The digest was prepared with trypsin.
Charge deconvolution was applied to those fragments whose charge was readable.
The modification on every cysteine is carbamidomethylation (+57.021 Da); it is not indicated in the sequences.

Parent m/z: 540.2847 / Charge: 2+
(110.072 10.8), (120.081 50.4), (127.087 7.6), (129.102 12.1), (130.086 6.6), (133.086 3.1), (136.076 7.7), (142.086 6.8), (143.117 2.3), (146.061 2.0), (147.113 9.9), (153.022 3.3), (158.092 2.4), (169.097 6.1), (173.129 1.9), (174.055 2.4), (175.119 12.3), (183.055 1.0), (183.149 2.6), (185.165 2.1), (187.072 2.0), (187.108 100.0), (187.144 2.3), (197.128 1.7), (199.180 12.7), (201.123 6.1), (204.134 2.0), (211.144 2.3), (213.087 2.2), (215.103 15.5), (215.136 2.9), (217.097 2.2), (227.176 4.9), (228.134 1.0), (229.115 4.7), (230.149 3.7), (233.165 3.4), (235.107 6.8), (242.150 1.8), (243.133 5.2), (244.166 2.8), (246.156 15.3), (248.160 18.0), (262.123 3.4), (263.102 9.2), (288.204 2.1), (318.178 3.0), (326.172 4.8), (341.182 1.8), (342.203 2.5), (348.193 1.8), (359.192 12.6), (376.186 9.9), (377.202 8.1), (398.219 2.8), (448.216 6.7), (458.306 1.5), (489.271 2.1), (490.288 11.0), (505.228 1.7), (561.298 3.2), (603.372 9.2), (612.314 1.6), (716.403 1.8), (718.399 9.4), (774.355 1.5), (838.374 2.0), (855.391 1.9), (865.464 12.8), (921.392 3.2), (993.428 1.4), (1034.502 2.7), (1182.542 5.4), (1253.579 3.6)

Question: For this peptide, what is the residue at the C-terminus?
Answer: Residue: lysine (K).

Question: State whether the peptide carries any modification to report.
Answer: No modification to report.

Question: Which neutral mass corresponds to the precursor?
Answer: 1078.555 Da, obtained as 2 × (m/z − 1.00728).

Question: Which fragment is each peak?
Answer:
  147.11 y1 +K
  248.16 y2 +T
  377.20 y3 +E
  490.29 y4 +I
  603.37 y5 +I
  718.40 y6 +D
  865.46 y7 +F
  215.10 b2 +DV
  129.10 y1-H2O
  130.09 y1-NH3
  230.15 y2-H2O
  359.19 y3-H2O
  187.11 a2
  199.18 int. II-CO
  227.18 int. II
  235.11 int. FD-CO
  243.13 int. IE
  263.10 int. FD
  342.20 int. DII
  376.19 int. FDI
  489.27 int. FDII
  120.08 imm(F)

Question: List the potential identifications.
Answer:
1. DVFDIIETK (prob. 0.99)

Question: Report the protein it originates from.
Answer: Trafficking protein particle complex subunit (LOC118264948, A0A2H1WZY7, Spodoptera frugiperda), residues 81 to 89.

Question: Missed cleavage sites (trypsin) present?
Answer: No, none.

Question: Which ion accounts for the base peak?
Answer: m/z 187.108 corresponds to a2, i.e. the first 2 residues (DV), charge 1+, minus CO.

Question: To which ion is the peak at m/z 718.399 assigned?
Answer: At m/z 718.399 the ion is y6, which denotes the last 6 residues (DIIETK), charge 1+.